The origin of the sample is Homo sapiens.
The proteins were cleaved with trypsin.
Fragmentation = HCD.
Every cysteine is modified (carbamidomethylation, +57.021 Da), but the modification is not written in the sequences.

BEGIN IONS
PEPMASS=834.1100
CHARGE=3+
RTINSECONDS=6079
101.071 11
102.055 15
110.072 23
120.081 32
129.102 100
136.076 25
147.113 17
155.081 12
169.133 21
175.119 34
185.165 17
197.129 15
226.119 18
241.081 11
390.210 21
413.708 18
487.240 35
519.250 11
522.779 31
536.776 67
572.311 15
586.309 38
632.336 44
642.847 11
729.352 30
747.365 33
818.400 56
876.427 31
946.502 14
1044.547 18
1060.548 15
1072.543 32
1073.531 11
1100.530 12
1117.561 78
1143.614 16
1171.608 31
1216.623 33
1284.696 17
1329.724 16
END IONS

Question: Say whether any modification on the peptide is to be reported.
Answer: No, none to report.

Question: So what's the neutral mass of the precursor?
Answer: It comes to 2499.308 Da, via (m/z − 1.00728) × 3.

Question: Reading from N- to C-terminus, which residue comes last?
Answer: The residue is arginine (R).

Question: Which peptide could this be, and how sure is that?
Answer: VKDRDDFPVVLVGNKADLESQR
Estimated confidence: 98%

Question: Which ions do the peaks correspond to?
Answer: 175.119 y1, 390.210 y3, 519.250 y4, 632.336 y5, 747.365 y6, 818.400 y7, 946.502 y8, 1060.548 y9, 1117.561 y10, 1216.623 y11, 1329.724 y12, 729.352 b6, 876.427 b7, 487.240 b8 2+, 1072.543 b9, 536.776 b9 2+, 1171.608 b10, 586.309 b10 2+, 1284.696 b11, 642.847 b11 2+, 1100.530 y10-NH3, 1044.547 a9, 1143.614 a10, 169.133 PV-CO internal, 197.129 PV internal, 101.071 Q immonium, 102.055 E immonium, 120.081 F immonium

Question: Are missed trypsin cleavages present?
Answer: 3 (after K2, R4 and K15).